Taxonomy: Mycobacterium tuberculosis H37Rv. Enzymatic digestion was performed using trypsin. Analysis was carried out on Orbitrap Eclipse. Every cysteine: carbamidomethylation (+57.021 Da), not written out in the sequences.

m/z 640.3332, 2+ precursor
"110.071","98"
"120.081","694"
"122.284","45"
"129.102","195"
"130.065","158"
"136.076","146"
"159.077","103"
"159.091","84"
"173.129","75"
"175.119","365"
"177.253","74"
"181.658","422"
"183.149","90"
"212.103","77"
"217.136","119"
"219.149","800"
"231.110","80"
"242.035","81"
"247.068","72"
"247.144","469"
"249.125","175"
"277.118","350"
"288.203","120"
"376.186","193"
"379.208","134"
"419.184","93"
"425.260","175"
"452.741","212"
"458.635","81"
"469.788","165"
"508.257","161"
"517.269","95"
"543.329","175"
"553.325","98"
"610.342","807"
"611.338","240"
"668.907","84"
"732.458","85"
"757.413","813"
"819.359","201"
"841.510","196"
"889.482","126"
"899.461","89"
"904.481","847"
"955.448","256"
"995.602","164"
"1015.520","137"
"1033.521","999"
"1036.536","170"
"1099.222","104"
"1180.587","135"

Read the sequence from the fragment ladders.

For the precursor at m/z 640.3332 in charge state 2+, the neutral mass is 1278.652 Da.

The y-ion series, read from the C-terminus, with a start of 19.018 (water plus a proton):
y1 175.119: +156.101 = R
y2 288.203: +113.084 = L/I
y3 425.260: +137.057 = H
y4 553.325: +128.065 = Q
y5 610.342: +57.017 = G
y6 757.413: +147.071 = F
y7 904.481: +147.068 = F
y8 1033.521: +129.040 = E
y9 1180.587: +147.066 = F
What is left from the last y ion to MH+: 99.07 = V

b series, read from the N-terminus, starting from a proton (1.007):
b2 247.144: +246.137 = a mass that would fit F + V
b3 376.186: +129.042 = E

Peptide matched to the spectrum: VFEFFGQHLR, computed mass 1278.651 Da. Note that the steps do not separate L from I.

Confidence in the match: confident
Fragment assignments: {"immonium H": 110.071, "immonium F": 120.081, "y1": 175.119, "a2": 219.149, "b2": 247.144, "int FE-CO": 249.125, "int FE": 277.118, "y2": 288.203, "b3": 376.186, "y6++": 379.208, "y3": 425.260, "y7++": 452.741, "y8-H2O++": 508.257, "y8++": 517.269, "y4": 553.325, "y5": 610.342, "y6": 757.413, "y7": 904.481, "y8-H2O": 1015.520, "y8": 1033.521, "y9": 1180.587}